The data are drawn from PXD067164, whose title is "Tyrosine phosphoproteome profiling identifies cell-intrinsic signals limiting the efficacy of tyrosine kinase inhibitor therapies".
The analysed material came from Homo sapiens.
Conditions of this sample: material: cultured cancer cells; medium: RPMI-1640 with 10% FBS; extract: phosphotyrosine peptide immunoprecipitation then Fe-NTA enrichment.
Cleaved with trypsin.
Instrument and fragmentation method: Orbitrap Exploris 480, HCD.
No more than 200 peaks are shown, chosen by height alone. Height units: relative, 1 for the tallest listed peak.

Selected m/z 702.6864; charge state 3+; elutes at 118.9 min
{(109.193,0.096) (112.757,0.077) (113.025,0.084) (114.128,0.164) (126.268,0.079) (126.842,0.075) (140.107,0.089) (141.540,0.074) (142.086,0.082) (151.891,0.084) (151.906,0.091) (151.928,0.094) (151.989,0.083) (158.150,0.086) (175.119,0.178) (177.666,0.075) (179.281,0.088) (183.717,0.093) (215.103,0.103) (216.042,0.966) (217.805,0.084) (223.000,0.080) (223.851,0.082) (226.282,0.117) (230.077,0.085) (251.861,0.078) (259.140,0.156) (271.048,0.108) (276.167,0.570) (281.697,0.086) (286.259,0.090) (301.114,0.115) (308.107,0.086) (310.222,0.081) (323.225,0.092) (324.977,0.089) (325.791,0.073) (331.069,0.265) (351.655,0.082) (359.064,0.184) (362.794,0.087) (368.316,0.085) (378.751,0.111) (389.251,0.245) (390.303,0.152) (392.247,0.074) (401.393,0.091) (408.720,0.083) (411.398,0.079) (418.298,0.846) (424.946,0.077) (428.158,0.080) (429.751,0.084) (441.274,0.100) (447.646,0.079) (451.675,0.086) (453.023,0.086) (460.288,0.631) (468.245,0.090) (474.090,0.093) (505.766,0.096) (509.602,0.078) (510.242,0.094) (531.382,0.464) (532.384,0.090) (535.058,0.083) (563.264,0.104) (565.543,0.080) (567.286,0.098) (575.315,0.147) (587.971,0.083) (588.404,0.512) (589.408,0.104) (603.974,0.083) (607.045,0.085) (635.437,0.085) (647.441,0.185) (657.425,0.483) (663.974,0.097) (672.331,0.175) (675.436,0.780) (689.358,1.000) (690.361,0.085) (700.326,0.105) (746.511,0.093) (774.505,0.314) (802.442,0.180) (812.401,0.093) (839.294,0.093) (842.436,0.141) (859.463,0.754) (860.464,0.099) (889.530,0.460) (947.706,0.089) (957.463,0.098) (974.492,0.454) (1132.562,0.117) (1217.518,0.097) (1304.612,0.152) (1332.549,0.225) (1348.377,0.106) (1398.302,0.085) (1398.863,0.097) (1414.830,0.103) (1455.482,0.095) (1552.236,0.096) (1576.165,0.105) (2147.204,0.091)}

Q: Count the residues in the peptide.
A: Length: 16 residues.

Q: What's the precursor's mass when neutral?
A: In daltons, 2105.037, from (m/z − 1.00728) × 3.

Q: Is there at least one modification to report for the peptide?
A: Yes. Modification entry: a TMTpro tag on the N-terminus and phosphorylation on Y7.

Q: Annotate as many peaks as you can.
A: y1 at 175.119 | int VD at 215.103 | imm. Y(ph) at 216.042 | int ND at 230.077 | y2-NH3 at 259.140 | y2 at 276.167 | int NDA at 301.114 | int DY(+79.97)-CO at 331.069 | int DY(+79.97) at 359.064 | y3 at 389.251 | a1 at 390.303 | b1 at 418.298 | y4 at 460.288 | int DY(+79.97)D at 474.090 | b2 at 531.382 | b2 M+1 at 532.384 | y5 at 575.315 | b3 at 588.404 | b3 M+1 at 589.408 | a4 at 647.441 | b4-H2O at 657.425 | y6-NH3 at 672.331 | b4 at 675.436 | y6 at 689.358 | y6 M+1 at 690.361 | a5 at 746.511 | b5 at 774.505 | y7 at 802.442 | y8-NH3 at 842.436 | y8 at 859.463 | y8 M+1 at 860.464 | b6 at 889.530 | y9-NH3 at 957.463 | y9 at 974.492 | b7 at 1132.562 | y10 at 1217.518 | b9 at 1304.612 | y11 at 1332.549

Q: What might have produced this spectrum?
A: (+304.21)-LLGSVDY(+79.97)DGINDAITR
Match confidence: 99%

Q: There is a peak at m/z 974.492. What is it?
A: For m/z 974.492, the assignment is y9: the last 9 residues (DGINDAITR), charge 1+.

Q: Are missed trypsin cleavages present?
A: Missed cleavages: none.

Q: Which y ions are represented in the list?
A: y1, y2, y3, y4, y5, y6, y7, y8, y9, y10 and y11.